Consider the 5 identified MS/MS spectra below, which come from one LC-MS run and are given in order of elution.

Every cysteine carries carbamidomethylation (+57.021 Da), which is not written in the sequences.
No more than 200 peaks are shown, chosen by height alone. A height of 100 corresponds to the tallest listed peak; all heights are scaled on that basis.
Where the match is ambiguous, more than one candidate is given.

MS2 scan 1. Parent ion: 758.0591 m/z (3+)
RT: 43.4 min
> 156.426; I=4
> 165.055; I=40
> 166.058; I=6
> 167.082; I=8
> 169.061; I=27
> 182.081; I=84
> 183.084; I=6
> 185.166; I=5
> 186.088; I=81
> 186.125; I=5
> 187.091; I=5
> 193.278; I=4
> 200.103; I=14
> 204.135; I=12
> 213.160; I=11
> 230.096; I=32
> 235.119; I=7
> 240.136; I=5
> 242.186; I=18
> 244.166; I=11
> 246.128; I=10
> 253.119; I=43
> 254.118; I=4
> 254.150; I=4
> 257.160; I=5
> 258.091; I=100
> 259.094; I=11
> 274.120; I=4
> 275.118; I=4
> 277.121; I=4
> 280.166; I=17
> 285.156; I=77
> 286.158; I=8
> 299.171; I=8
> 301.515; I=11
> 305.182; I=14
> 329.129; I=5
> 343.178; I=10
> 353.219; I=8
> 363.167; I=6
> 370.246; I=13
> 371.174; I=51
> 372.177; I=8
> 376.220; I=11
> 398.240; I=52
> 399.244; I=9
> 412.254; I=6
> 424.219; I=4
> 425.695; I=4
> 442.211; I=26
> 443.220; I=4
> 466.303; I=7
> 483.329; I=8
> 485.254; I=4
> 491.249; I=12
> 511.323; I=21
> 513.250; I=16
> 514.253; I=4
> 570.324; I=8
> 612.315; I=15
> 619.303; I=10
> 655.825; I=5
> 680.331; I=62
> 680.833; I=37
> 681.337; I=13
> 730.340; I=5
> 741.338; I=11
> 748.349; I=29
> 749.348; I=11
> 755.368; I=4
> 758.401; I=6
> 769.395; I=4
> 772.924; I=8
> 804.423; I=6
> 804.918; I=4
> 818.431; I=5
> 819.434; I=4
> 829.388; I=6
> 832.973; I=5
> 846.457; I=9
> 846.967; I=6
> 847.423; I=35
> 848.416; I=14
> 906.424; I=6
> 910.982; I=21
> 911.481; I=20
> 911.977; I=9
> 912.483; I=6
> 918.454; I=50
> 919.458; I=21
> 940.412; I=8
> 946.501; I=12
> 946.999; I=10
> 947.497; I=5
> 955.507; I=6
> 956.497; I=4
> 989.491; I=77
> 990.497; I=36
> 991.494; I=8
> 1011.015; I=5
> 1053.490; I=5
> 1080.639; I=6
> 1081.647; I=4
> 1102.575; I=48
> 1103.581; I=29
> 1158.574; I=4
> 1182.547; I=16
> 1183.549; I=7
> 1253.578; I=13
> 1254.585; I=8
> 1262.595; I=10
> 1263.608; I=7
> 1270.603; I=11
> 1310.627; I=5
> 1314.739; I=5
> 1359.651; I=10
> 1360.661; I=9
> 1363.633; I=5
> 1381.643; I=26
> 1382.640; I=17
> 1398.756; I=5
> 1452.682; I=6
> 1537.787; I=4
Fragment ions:
182.081  y1 +Y
253.119  y2 +A
186.088  b2 +GQ
285.156  b3 +V
398.240  b4 +I
511.323  b5 +I
1080.639  b11
772.924  b15^2
846.457  b16^2 +F
910.982  b17^2 +E
946.501  b18^2 +A
363.167  y3-18
940.412  y8-18
169.061  b2-17
257.160  a3
370.246  a4
483.329  a5
183.084  y1 iso1
187.091  b2 iso1
286.158  b3 iso1
399.244  b4 iso1
911.481  b17^2 iso1
911.977  b17^2 iso2
912.483  b17^2 iso3
946.999  b18^2 iso1
947.497  b18^2 iso2
1081.647  b11 iso1
Rank 1: GQVIIKPGSVTPHTEFEAQAY, 99%
Mods: none | Monoisotopic mass: 2271.1535 Da | Precursor neutral mass: 2271.155 Da | Specificity: one end was not made by the enzyme

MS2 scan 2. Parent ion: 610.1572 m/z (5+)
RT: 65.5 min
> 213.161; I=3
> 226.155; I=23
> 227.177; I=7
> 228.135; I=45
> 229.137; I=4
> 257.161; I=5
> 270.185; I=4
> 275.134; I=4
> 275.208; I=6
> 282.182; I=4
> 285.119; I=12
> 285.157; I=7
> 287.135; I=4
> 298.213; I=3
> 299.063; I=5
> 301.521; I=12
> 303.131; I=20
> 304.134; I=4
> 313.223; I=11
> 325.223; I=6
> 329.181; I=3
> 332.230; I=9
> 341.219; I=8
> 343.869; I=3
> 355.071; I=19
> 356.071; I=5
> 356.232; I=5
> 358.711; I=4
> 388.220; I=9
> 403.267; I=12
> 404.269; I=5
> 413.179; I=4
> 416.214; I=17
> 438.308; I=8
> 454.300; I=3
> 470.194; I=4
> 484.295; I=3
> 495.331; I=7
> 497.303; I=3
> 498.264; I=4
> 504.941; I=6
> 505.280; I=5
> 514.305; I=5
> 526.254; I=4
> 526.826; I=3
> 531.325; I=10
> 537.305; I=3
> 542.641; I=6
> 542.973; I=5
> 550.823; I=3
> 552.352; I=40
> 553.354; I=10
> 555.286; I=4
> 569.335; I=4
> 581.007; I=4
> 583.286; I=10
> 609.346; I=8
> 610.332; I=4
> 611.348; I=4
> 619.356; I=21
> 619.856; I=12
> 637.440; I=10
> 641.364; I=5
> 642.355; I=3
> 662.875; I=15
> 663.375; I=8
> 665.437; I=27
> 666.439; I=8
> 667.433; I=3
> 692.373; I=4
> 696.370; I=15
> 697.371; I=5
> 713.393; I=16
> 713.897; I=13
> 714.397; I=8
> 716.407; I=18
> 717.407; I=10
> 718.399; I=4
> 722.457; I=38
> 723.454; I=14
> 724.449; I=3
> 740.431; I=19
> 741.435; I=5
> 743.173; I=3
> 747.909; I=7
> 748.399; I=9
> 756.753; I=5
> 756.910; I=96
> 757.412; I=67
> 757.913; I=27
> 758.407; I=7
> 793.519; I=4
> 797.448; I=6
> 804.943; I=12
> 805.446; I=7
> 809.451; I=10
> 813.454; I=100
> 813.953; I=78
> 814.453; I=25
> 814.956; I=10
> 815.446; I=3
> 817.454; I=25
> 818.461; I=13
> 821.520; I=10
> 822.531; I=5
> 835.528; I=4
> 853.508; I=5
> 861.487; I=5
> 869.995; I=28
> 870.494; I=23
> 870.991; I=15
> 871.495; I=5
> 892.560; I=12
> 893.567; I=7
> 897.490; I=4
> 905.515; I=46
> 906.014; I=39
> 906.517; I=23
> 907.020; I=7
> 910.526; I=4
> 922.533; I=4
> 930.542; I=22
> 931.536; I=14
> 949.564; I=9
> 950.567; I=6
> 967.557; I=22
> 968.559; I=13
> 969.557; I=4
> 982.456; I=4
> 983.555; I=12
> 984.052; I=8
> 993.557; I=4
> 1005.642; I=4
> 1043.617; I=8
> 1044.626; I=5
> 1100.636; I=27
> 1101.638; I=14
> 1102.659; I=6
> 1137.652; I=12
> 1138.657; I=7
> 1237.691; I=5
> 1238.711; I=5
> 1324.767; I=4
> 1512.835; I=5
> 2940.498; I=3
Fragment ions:
275.208  y2 +KK
332.230  y3 +G
403.267  y4 +A
531.325  y5 +Q
716.407  y7 +GQ
358.711  y7^2
817.454  y8 +T
930.542  y9 +L
1043.617  y10 +L
1100.636  y11 +G
550.823  y11^2
1237.691  y12 +H
619.356  y12^2
662.875  y13^2 +S
713.393  y14^2 +T
1512.835  y15 +S
756.910  y15^2
504.941  y15^3
813.454  y16^2 +I
542.641  y16^3
869.995  y17^2 +I
905.515  y18^2 +A
983.555  y20^2 +GV
303.131  b3 +STN
416.214  b4 +L
641.364  b6 +PK
740.431  b7 +V
853.508  b8 +L
910.526  b9 +G
967.557  b10 +G
1137.652  b12 +LG
569.335  b12^2
514.305  y5-17
642.355  y6-17
747.909  y15-18^2
748.399  y15-17^2
804.943  y16-17^2
861.487  y17-17^2
285.119  b3-18
949.564  b10-18
993.557  b21-17^2
275.134  a3
388.220  a4
213.161  internal-VL
226.155  internal-PK
227.177  internal-II
228.135  internal-NL
257.161  internal-AGK
285.157  internal-GGLG
287.135  internal-TGQ
298.213  internal-AII
325.223  internal-PKV
329.181  internal-TNL
341.219  internal-LGGL
413.179  internal-STSH
438.308  internal-LPKV
495.331  internal-PKVLG
552.352  internal-PKVLGG
229.137  internal-NL iso1
304.134  b3 iso1
404.269  y4 iso1
542.973  y16^3 iso1
553.354  internal-PKVLGG iso1
619.856  y12^2 iso1
663.375  y13^2 iso1
713.897  y14^2 iso1
714.397  y14^2 iso2
717.407  y7 iso1
741.435  b7 iso1
757.412  y15^2 iso1
757.913  y15^2 iso2
805.446  y16-17^2 iso1
813.953  y16^2 iso1
814.453  y16^2 iso2
814.956  y16^2 iso3
818.461  y8 iso1
870.494  y17^2 iso1
870.991  y17^2 iso2
871.495  y17^2 iso3
906.014  y18^2 iso1
906.517  y18^2 iso2
907.020  y18^2 iso3
950.567  b10-18 iso1
968.559  b10 iso1
969.557  b10 iso2
984.052  y20^2 iso1
1044.626  y10 iso1
1101.638  y11 iso1
1138.657  b12 iso1
Rank 1: STNLPKVLGGLGVAIISTSHGLLTGQQAGKK isolated at M+1, 99%
Mods: none | Monoisotopic mass: 3044.7346 Da | Precursor neutral mass: 3045.750 Da (M+1 peak)

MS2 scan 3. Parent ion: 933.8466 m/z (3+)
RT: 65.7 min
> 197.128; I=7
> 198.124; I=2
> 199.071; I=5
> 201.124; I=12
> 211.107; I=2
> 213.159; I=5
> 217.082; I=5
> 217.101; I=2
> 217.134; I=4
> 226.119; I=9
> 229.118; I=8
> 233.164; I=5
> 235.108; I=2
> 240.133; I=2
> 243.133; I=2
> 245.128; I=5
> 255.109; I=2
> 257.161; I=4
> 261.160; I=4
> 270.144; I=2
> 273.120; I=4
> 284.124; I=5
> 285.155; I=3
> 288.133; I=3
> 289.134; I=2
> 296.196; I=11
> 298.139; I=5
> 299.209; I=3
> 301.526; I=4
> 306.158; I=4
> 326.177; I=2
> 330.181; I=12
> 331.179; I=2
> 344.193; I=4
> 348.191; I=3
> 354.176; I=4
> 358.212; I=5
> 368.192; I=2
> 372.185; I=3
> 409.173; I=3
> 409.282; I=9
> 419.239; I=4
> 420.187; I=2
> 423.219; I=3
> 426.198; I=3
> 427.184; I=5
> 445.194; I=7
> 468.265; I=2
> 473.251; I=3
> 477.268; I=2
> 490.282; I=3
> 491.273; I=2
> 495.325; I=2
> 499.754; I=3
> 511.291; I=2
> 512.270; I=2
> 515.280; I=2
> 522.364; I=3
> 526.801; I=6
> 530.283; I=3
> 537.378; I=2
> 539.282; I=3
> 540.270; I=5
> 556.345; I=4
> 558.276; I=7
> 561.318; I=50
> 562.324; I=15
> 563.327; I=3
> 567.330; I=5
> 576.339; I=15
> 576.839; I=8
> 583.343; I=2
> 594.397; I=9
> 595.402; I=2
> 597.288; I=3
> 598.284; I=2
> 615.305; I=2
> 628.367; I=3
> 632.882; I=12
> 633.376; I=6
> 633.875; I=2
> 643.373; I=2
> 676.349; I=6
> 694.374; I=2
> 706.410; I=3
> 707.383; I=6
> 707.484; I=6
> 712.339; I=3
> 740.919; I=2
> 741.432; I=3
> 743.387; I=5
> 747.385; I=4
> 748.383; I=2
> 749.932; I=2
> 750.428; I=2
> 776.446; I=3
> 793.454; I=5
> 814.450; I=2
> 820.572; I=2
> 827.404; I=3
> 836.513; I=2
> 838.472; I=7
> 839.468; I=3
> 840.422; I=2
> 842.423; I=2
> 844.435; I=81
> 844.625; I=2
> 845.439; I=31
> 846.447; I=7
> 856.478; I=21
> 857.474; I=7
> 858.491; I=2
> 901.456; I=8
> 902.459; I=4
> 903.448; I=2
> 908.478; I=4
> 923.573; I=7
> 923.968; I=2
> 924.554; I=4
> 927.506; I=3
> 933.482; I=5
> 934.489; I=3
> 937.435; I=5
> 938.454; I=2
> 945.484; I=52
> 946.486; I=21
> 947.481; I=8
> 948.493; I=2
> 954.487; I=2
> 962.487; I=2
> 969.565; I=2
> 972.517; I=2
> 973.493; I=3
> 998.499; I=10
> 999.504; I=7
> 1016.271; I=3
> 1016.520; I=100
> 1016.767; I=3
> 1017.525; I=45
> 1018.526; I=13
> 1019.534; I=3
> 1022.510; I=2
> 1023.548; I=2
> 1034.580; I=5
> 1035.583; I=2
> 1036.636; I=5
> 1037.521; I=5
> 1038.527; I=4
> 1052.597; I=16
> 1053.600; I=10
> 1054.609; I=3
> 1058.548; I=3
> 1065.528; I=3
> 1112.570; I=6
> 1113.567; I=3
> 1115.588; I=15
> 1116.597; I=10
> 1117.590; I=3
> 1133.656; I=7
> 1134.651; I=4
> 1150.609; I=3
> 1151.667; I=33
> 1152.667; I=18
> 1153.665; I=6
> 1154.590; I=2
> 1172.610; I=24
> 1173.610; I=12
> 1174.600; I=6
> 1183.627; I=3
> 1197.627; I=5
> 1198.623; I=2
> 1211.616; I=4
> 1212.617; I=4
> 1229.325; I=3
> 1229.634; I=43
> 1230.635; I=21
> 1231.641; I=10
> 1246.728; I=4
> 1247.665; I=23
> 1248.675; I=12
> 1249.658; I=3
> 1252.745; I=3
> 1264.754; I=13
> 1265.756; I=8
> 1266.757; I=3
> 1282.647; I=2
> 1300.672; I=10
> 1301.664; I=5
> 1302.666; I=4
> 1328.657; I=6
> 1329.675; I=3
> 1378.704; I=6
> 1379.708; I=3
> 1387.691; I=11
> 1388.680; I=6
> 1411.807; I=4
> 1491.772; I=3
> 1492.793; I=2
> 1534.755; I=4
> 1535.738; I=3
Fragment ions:
306.158  y2 +MR
419.239  y3 +L
490.282  y4 +A
561.318  y5 +A
676.349  y6 +D
747.385  y7 +A
844.435  y8 +P
945.484  y9 +T
473.251  y9^2
1016.520  y10 +A
1115.588  y11 +V
1172.610  y12 +G
1229.634  y13 +G
1300.672  y14 +A
1387.691  y15 +S
1534.755  y16 +F
857.474  y26^3
229.118  b2 +EV
445.194  b4 +SE
558.276  b5 +L
615.305  b6 +G
743.387  b7 +K
856.478  b8 +L
477.268  b9^2 +P
1052.597  b10 +V
526.801  b10^2
1151.667  b11 +V
576.339  b11^2
1264.754  b12 +L
632.882  b12^2
1411.807  b13 +F
706.410  b13^2
749.932  b14^2 +S
927.506  b19^2
827.404  y8-17
998.499  y10-18
499.754  y10-18^2
1154.590  y12-18
1211.616  y13-18
1212.617  y13-17
1282.647  y14-18
211.107  b2-18
298.139  b3-18
427.184  b4-18
540.270  b5-18
597.288  b6-18
838.472  b8-18
468.265  b9-18^2
1034.580  b10-18
1133.656  b11-18
567.330  b11-18^2
1246.728  b12-18
740.919  b14-18^2
776.446  b15-18^2
201.124  a2
530.283  a5
197.128  internal-PV
199.071  internal-SE-18
213.159  internal-VL
217.082  internal-SE
233.164  internal-LF-28
235.108  internal-FS
243.133  internal-EL
261.160  internal-LF
270.144  internal-ATP
273.120  internal-SAGG
284.124  internal-PAD
285.155  internal-AGGV
296.196  internal-PVV
299.209  internal-LGK
330.181  internal-LFS-18
348.191  internal-LFS
409.282  internal-LPVV
426.198  internal-PADAA
539.282  internal-PADAAL
556.345  internal-PVVLF
562.324  y5 iso1
563.327  y5 iso2
576.839  b11^2 iso1
748.383  y7 iso1
750.428  b14^2 iso1
839.468  b8-18 iso1
845.439  y8 iso1
846.447  y8 iso2
946.486  y9 iso1
947.481  y9 iso2
948.493  y9 iso3
999.504  y10-18 iso1
1017.525  y10 iso1
1018.526  y10 iso2
1019.534  y10 iso3
1035.583  b10-18 iso1
1053.600  b10 iso1
1054.609  b10 iso2
1116.597  y11 iso1
1134.651  b11-18 iso1
1152.667  b11 iso1
1153.665  b11 iso2
1173.610  y12 iso1
1230.635  y13 iso1
1231.641  y13 iso2
1265.756  b12 iso1
1266.757  b12 iso2
Rank 1: EVSELGKLPVVLFSAGGVATPADAALMR isolated at M+1, 99%
Mods: none | Monoisotopic mass: 2797.5048 Da | Precursor neutral mass: 2798.518 Da (M+1 peak)

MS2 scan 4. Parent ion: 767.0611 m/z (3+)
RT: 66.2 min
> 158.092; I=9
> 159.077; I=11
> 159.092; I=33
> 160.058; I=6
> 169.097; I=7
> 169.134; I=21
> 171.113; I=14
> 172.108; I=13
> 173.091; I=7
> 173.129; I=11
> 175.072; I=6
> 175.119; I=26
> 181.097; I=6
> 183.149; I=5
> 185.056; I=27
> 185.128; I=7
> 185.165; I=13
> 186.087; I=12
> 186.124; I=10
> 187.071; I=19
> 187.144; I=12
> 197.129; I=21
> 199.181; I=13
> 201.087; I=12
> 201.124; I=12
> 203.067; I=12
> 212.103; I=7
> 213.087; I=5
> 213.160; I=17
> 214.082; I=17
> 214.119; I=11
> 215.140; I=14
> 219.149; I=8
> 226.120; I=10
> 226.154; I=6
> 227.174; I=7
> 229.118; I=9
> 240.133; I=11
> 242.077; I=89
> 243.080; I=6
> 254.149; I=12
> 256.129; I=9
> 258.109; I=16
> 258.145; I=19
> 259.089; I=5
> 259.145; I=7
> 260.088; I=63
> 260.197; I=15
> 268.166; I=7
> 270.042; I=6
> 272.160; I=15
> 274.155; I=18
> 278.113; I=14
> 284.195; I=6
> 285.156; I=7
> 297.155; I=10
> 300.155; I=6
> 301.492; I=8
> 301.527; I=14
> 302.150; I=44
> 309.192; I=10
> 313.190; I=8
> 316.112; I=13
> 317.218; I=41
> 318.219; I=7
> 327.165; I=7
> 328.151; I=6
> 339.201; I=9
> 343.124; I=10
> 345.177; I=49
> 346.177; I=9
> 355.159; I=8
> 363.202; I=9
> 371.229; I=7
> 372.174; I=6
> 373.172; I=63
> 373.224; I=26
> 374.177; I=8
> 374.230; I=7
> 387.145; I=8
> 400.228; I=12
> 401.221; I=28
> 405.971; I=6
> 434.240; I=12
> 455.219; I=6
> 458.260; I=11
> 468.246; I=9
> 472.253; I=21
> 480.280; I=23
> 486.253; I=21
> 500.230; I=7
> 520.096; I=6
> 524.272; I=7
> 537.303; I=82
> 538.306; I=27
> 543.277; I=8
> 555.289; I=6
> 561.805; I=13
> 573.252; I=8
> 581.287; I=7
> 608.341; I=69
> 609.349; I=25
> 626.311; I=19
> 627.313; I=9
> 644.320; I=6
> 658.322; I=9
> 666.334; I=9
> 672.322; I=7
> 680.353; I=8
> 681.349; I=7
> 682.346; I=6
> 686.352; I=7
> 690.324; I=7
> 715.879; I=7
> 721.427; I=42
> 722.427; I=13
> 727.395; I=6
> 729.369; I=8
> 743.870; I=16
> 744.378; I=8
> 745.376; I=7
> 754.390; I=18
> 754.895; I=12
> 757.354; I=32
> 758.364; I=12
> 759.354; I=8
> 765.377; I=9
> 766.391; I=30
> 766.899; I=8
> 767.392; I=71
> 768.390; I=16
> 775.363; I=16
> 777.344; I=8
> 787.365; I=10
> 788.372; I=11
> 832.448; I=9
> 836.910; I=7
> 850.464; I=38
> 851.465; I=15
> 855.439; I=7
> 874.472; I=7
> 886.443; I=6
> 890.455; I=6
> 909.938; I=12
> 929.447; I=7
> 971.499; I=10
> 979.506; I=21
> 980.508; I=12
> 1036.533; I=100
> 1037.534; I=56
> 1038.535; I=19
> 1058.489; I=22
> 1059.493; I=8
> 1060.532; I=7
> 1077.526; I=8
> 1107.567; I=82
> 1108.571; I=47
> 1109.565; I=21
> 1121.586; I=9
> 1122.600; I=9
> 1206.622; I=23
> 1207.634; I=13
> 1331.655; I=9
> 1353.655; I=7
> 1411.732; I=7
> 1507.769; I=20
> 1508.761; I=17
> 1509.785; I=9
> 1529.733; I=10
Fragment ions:
260.197  y2 +LK
317.218  y3 +G
480.280  y4 +Y
537.303  y5 +G
608.341  y6 +A
721.427  y7 +L
850.464  y8 +E
979.506  y9 +E
1036.533  y10 +G
1107.567  y11 +A
1206.622  y12 +V
1507.769  y15 +PGF
754.390  y15^2
680.353  y20^3
203.067  b2 +DS
260.088  b3 +G
373.172  b4 +L
486.253  b5 +L
543.277  b6 +G
644.320  b7 +T
832.448  y8-18
185.056  b2-18
242.077  b3-18
355.159  b4-18
468.246  b5-18
626.311  b7-18
175.072  a2
345.177  a4
458.260  a5
159.077  internal-GT
171.113  internal-GL
185.128  internal-LA
187.071  internal-GE
199.181  internal-LL-28
227.174  internal-LL
240.133  internal-SGL-18
254.149  internal-LGT-18
258.109  internal-AGE
258.145  internal-SGL
272.160  internal-LGT
278.113  internal-GYG
284.195  internal-GLL
302.150  internal-PGF
316.112  internal-GEE
371.229  internal-SGLL
372.174  internal-EEL
401.221  internal-PGFV
472.253  internal-PGFVA
243.080  b3-18 iso1
318.219  y3 iso1
346.177  a4 iso1
374.177  b4 iso1
538.306  y5 iso1
609.349  y6 iso1
627.313  b7-18 iso1
722.427  y7 iso1
754.895  y15^2 iso1
851.465  y8 iso1
980.508  y9 iso1
1037.534  y10 iso1
1038.535  y10 iso2
1108.571  y11 iso1
1109.565  y11 iso2
1207.634  y12 iso1
1508.761  y15 iso1
Rank 1: DSGLLGTM(+15.99)PGFVAGEELAGYGLK isolated at M+1, 85%; else DSGLLGTMP(+15.99)GFVAGEELAGYGLK isolated at M+1, 5%
Same sequence; the site is what is uncertain.
Mods: oxidation on M8 | Monoisotopic mass: 2297.1249 Da | Precursor neutral mass: 2298.161 Da (M+1 peak)

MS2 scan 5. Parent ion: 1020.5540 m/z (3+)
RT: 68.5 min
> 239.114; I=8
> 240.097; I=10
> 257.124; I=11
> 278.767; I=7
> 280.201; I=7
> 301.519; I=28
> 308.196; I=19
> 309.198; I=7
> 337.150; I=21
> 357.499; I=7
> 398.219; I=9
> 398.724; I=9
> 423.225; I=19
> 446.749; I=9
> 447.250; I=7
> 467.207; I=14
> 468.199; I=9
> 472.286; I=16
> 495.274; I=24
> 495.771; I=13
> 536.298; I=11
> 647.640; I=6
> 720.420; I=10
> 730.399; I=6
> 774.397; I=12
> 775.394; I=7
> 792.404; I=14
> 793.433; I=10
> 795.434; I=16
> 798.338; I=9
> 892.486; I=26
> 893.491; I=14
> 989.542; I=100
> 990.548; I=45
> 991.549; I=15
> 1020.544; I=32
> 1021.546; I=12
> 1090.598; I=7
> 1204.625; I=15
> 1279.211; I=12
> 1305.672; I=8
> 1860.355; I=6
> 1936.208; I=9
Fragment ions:
472.286  y4
795.434  y7 +PPE
398.219  y7^2
892.486  y8 +P
446.749  y8^2
989.542  y9 +P
495.274  y9^2
1090.598  y10 +T
1204.625  y11 +N
1305.672  y12 +T
774.397  y14^2 +EL
257.124  b2 +QQ
792.404  b7
1279.211  y24-17^2
239.114  b2-18
240.097  b2-17
337.150  b3-17
467.207  b4-18
308.196  internal-PPL
423.225  internal-PPLD
309.198  internal-PPL iso1
398.724  y7^2 iso1
447.250  y8^2 iso1
893.491  y8 iso1
990.548  y9 iso1
991.549  y9 iso2
Rank 1: QQPMPPLPPLDLLAELTNTPPPPETPVR isolated at M+1, 90%
Mods: none | Monoisotopic mass: 3057.6209 Da | Precursor neutral mass: 3058.640 Da (M+1 peak)

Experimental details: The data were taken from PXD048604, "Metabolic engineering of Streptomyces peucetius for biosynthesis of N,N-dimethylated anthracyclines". The sample originates from Streptomyces peucetius subsp. caesius. Protease for the digest: trypsin. Acquisition: HCD on Q Exactive HF.